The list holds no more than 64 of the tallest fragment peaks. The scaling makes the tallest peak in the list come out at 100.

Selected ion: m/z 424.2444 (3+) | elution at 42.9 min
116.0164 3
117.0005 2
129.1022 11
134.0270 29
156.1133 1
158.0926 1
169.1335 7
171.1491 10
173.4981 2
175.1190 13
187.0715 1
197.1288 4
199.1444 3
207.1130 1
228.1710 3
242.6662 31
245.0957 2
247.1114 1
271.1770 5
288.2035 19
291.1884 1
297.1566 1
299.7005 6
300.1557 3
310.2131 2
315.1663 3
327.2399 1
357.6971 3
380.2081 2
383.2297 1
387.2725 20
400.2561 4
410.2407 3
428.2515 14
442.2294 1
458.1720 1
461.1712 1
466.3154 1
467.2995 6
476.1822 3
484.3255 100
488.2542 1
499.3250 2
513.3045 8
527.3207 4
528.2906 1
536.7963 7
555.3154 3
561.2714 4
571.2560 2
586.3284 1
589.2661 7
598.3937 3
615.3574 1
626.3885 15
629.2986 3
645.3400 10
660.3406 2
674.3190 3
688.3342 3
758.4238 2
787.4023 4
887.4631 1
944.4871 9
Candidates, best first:
1. VVKGELC(cm)PVLR (prob. 99%)
PTMs: carboxymethylation on C7; Calculated monoisotopic mass: 1269.7115 Da; Precursor mass error: -0.1 ppm; Share of listed intensity explained: 73%; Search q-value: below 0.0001; Neutral mass: 1269.711 Da
Peak labels:
y1-NH3: 158.0926
int. PV-CO: 169.1335
a2: 171.1491
y1: 175.1190
int. GE: 187.0715
int. PV: 197.1288
b2: 199.1444
int. VK: 228.1710
y4++: 242.6662
y2-NH3: 271.1770
y2: 288.2035
int. KGE-H2O: 297.1566
int. GEL: 300.1557
b3-NH3: 310.2131
int. KGE: 315.1663
b3: 327.2399
y3: 387.2725
int. KGEL: 428.2515
int. GELC(cm): 461.1712
y4-H2O: 466.3154
y4-NH3: 467.2995
y4: 484.3255
b5: 513.3045
y9++: 536.7963
y10++: 586.3284
a6: 598.3937
b6: 626.3885
y5: 645.3400
y6: 758.4238
b7: 787.4023
y7: 887.4631
y8: 944.4871

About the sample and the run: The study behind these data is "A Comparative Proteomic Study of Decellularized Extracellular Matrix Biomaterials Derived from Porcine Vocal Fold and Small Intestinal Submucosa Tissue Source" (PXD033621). Sample organism: Sus scrofa. Digestion protease: trypsin. Instrument of acquisition: Orbitrap Fusion.